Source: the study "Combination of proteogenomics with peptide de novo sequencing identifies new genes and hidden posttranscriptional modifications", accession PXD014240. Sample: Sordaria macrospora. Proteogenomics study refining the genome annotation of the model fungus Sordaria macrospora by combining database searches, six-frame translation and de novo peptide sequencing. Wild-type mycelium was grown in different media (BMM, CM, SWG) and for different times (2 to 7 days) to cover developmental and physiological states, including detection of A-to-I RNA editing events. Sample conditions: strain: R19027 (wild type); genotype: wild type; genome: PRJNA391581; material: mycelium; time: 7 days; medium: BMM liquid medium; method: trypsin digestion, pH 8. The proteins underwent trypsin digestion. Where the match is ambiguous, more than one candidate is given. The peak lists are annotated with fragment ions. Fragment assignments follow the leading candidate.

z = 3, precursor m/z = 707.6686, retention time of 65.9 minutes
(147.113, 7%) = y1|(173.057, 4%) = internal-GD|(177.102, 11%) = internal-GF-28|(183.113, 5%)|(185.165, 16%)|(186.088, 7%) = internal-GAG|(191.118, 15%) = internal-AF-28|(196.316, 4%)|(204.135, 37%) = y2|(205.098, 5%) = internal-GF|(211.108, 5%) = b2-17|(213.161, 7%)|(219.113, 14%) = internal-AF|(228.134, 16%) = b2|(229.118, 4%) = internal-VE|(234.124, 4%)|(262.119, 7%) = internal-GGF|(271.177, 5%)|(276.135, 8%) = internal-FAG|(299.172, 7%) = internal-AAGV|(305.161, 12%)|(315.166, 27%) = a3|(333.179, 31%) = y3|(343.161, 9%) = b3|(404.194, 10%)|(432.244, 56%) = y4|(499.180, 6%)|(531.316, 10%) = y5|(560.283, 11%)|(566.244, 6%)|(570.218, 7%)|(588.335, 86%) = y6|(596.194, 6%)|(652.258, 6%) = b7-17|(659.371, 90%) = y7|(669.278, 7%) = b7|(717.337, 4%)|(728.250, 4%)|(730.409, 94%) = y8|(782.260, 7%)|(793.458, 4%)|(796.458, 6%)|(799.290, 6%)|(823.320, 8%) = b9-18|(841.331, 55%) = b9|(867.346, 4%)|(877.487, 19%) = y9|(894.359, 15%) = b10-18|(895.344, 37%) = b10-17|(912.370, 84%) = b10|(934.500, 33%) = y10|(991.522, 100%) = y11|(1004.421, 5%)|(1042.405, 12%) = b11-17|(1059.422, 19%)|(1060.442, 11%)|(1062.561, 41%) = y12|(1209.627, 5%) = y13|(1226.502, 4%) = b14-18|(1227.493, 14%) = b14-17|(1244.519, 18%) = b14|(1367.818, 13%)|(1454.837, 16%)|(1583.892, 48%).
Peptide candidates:
#1 INDTN(-17.03)GAGDAFAGGFAAGVVEGK: 0.70
Precursor neutral mass: 2119.984 Da